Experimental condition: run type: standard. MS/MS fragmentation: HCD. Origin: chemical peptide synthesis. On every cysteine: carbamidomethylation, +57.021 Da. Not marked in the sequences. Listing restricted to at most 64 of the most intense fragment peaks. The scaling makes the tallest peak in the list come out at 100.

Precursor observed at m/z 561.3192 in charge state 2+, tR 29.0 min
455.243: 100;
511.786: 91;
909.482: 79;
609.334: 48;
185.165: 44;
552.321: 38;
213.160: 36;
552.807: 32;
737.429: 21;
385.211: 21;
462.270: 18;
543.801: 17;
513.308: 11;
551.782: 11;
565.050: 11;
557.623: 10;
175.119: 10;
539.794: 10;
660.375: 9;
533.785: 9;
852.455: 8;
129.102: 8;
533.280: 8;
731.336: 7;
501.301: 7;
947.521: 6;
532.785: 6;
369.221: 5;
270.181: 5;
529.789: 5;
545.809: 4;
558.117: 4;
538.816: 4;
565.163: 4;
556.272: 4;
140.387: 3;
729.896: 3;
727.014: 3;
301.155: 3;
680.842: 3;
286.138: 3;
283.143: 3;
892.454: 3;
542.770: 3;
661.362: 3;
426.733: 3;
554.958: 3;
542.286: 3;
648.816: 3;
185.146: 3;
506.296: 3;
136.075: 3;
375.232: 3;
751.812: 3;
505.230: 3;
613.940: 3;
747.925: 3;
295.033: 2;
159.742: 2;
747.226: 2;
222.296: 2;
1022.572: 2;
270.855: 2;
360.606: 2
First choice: VLGDKFSSLR 99%
Chemical formula: C50H84N14O15; Mass error: -0.2 ppm; Matched intensity: 75%; Observed mass: 1120.624 Da
Annotated peaks: 175.119 [y1]; 185.165 [a2]; 213.160 [b2]; 270.181 [b3]; 286.138 [int(LGD)]; 369.221 [y6 2+]; 375.232 [y3]; 385.211 [b4]; 426.733 [y7 2+]; 455.243 [y8 2+]; 462.270 [y4]; 511.786 [y9 2+]; 513.308 [b5]; 552.321 [parent-H2O 2+]; 552.807 [parent-NH3 2+]; 609.334 [y5]; 660.375 [b6]; 737.429 [y6]; 852.455 [y7]; 892.454 [y8-NH3]; 909.482 [y8]; 947.521 [b9]; 1022.572 [y9]